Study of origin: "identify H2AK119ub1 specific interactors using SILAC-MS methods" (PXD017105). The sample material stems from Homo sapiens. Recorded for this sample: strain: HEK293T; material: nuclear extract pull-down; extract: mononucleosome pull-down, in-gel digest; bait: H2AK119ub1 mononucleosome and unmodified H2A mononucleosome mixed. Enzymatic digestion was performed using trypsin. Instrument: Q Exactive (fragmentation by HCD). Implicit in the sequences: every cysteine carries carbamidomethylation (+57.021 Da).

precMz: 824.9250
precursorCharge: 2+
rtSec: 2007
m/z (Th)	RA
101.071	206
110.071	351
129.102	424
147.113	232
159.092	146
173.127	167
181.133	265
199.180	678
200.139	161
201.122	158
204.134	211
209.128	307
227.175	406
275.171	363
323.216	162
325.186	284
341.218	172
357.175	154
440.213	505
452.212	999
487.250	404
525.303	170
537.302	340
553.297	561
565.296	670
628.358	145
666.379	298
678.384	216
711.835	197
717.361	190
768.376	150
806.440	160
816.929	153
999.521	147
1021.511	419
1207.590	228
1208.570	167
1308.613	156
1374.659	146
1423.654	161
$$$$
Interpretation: not identified
Neutral mass: 1647.835 Da